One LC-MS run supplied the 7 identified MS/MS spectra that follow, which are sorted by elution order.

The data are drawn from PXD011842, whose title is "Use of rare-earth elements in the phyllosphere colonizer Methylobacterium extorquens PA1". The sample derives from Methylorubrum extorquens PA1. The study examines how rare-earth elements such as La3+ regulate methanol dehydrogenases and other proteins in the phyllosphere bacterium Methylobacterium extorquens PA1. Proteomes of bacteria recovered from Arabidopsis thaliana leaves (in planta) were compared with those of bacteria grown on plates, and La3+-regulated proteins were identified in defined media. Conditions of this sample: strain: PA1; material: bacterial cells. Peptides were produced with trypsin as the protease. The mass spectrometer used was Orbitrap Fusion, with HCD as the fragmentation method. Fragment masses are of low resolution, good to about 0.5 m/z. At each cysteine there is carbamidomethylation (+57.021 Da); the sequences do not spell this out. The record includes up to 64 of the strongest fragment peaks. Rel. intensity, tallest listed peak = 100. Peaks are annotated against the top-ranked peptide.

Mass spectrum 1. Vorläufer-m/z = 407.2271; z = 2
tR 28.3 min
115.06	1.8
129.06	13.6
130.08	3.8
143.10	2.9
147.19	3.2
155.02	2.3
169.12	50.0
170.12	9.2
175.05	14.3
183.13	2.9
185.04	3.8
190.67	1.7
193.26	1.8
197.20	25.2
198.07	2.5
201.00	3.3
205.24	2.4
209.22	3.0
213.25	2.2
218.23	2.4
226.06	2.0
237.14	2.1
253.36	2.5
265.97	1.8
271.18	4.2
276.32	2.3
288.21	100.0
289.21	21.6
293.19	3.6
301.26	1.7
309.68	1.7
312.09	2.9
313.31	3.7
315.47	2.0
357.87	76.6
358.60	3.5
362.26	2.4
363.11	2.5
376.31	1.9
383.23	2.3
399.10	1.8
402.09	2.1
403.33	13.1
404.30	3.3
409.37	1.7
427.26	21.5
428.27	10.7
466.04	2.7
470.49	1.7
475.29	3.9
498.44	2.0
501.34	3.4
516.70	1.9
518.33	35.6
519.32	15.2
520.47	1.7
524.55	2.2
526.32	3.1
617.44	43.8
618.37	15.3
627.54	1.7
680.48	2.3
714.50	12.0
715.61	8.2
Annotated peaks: {"175.05": "y1", "288.21": "y2", "403.33": "y3", "518.33": "y4", "617.44": "y5", "714.50": "y6", "357.87": "y6^2+", "197.20": "b2", "526.32": "b5", "271.18": "y2-NH3", "501.34": "y4-NH3", "169.12": "a2", "404.30": "y3 13C", "519.32": "y4 13C", "618.37": "y5 13C"}
Proposed peptide: VPVDDIR [99%]
Precursor mass error: +0.5 ppm | Cleavages seen: 6 of 6 | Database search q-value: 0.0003

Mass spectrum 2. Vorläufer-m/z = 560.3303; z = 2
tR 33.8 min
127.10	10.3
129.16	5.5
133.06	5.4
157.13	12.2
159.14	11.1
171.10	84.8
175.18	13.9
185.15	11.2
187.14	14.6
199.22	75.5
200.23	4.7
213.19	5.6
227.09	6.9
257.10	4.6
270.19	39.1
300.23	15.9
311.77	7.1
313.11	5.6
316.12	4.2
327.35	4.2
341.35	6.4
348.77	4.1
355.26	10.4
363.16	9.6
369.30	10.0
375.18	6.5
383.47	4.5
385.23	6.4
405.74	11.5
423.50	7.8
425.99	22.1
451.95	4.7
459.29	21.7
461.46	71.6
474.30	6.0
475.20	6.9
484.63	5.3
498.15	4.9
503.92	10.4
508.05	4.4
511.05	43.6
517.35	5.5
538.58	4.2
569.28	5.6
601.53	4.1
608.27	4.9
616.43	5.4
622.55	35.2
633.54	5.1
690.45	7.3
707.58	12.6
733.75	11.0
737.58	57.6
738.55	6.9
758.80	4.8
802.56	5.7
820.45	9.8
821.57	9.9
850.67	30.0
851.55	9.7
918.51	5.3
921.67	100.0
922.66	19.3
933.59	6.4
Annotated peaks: {"175.18": "y1", "459.29": "y4", "622.55": "y5", "311.77": "y5^2+", "737.58": "y6", "369.30": "y6^2+", "850.67": "y7", "425.99": "y7^2+", "921.67": "y8", "461.46": "y8^2+", "511.05": "y9^2+", "199.22": "b2", "270.19": "b3", "383.47": "b4", "157.13": "y1-H2O", "171.10": "a2", "355.26": "a4", "690.45": "a7", "738.55": "y6 13C", "851.55": "y7 13C", "922.66": "y8 13C"}
Proposed peptide: VVAIDYGVKR [99%]
Precursor mass error: +1.1 ppm | Cleavages seen: 7 of 9 | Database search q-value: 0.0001

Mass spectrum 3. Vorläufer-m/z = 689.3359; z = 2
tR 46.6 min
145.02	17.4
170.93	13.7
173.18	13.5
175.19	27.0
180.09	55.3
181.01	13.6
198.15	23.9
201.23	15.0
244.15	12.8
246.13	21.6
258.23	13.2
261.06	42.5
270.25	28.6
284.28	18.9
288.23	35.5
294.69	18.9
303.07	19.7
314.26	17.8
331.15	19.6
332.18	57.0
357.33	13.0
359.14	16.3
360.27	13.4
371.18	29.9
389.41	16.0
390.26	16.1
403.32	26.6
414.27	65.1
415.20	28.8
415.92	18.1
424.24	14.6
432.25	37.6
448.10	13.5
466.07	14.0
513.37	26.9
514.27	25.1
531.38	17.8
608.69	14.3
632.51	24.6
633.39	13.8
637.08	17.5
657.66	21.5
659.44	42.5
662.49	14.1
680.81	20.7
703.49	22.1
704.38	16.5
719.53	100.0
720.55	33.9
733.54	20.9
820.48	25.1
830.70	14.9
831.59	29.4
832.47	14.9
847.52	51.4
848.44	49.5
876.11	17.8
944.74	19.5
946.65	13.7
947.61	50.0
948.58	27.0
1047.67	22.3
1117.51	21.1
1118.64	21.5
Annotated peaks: {"175.19": "y1", "246.13": "y2", "303.07": "y3", "390.26": "y4", "632.51": "y6", "703.49": "y7", "947.61": "y9", "1117.51": "y11", "261.06": "b2", "332.18": "b3", "314.26": "b3-H2O", "403.32": "a4", "948.58": "y9 13C"}
Proposed peptide: LM[+15.9949]AVDEAIESGAR [99%]
Precursor mass error: -2.4 ppm | Cleavages seen: 9 of 12 | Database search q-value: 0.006

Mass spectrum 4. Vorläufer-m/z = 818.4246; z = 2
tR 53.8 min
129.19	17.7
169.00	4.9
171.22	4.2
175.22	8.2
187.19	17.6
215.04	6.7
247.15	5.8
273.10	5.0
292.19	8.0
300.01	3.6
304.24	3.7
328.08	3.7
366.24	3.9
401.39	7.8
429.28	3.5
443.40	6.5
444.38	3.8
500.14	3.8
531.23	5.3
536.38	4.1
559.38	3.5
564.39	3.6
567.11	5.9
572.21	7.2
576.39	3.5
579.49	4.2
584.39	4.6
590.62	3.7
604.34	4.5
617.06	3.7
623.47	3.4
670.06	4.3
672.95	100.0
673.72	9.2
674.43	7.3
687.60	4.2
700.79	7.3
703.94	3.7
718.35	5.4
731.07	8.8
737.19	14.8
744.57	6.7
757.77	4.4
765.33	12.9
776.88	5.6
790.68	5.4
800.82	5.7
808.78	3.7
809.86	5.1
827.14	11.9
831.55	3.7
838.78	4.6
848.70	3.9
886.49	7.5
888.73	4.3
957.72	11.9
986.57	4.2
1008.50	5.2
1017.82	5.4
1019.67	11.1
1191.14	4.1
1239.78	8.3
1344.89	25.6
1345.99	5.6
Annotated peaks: {"175.22": "y1", "401.39": "y3", "757.77": "y6", "888.73": "y7", "1017.82": "y8", "567.11": "y9^2+", "1344.89": "y11", "672.95": "y11^2+", "737.19": "y12^2+", "292.19": "b2", "1345.99": "y11 13C"}
Proposed peptide: YKPDDEMKIDLLR [99%]
Precursor mass error: +0.5 ppm | Cleavages seen: 8 of 12 | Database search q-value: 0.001

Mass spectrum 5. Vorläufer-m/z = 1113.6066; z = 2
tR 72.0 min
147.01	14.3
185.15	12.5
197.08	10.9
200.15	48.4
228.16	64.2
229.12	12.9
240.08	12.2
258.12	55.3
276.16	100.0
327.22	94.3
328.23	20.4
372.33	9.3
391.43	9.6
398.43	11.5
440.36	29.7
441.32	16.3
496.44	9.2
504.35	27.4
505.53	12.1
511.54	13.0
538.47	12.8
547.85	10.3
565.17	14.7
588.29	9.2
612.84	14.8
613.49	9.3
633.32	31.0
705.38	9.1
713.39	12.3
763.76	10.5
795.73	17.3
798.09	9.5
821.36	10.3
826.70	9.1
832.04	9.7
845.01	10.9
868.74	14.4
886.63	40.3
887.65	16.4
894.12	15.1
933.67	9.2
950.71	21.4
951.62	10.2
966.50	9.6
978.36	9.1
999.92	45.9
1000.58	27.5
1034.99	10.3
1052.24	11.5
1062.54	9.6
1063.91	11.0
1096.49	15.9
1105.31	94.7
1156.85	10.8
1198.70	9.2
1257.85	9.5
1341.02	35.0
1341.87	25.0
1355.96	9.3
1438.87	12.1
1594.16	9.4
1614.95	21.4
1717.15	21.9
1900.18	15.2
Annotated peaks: {"147.01": "y1", "276.16": "y2", "391.43": "y3", "504.35": "y4", "633.32": "y5", "886.63": "y8", "1355.96": "y12", "1614.95": "y15", "894.12": "y17^2+", "1900.18": "y18", "950.71": "y18^2+", "228.16": "b2", "327.22": "b3", "440.36": "b4", "511.54": "b5", "1341.02": "b13", "1594.16": "b16", "200.15": "a2", "999.92": "y9 or y19^2+", "505.53": "y4 13C", "887.65": "y8 13C", "1341.87": "b13 13C"}
Proposed peptide: NIVIATGSDVTRLPGVEIDEK [99%]
Precursor mass error: +3.7 ppm | Cleavages seen: 12 of 20 | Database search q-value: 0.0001

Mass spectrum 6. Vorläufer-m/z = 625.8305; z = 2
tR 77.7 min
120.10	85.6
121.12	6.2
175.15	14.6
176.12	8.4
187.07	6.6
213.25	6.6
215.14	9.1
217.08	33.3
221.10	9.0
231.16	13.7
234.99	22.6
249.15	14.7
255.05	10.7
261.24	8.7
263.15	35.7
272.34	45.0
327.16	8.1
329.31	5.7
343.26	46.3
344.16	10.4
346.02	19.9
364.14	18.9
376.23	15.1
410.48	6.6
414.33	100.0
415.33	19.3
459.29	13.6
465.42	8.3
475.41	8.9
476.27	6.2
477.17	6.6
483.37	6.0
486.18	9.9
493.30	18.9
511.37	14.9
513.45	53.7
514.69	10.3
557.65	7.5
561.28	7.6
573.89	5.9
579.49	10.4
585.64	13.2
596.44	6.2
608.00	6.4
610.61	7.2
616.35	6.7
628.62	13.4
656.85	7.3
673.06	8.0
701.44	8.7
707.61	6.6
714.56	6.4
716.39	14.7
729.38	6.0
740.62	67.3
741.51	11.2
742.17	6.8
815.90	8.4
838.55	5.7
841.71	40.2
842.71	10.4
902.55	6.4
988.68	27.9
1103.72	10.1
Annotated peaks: {"175.15": "y1", "272.34": "y2", "343.26": "y3", "414.33": "y4", "513.45": "y5", "740.62": "y7", "841.71": "y8", "988.68": "y9", "1103.72": "y10", "263.15": "b2", "410.48": "b3", "511.37": "b4", "493.30": "b4-H2O", "483.37": "a4", "596.44": "a5", "415.33": "y4 13C", "741.51": "y7 13C", "842.71": "y8 13C"}
Proposed peptide: FDFTLNVAAPR [99%]
Precursor mass error: +0.7 ppm | Cleavages seen: 9 of 10 | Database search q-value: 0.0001

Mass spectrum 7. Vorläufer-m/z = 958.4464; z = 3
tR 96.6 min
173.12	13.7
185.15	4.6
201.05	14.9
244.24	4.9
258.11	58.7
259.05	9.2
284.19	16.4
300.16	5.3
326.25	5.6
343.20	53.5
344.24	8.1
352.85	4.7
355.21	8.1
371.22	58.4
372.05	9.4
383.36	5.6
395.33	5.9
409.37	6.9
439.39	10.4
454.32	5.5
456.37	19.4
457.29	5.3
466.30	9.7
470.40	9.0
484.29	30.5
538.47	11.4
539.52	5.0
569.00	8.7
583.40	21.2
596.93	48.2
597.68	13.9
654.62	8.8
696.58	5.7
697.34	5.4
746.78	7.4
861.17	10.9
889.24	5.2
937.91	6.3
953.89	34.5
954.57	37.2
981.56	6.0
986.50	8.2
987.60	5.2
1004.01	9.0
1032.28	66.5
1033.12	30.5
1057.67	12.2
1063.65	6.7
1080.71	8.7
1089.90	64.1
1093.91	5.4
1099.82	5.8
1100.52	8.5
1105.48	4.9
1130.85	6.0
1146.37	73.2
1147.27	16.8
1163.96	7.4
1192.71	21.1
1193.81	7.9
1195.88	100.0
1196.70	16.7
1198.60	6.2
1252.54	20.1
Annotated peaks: {"596.93": "y9^2+", "654.62": "y10^2+", "861.17": "y14^2+", "953.89": "y15^2+", "1032.28": "y17^2+", "1089.90": "y18^2+", "1146.37": "y19^2+", "1195.88": "y20^2+", "1252.54": "y21^2+", "201.05": "b2", "258.11": "b3", "371.22": "b4", "484.29": "b5", "583.40": "b6", "696.58": "b7", "954.57": "b18^2+", "1080.71": "y18-H2O^2+", "466.30": "b5-H2O", "173.12": "a2", "343.20": "a4", "456.37": "a5", "372.05": "b4 13C"}
Proposed peptide: AEGLIVLDGVWNDIADPEGCREECR [99%]
Precursor mass error: +1.9 ppm | Cleavages seen: 12 of 24 | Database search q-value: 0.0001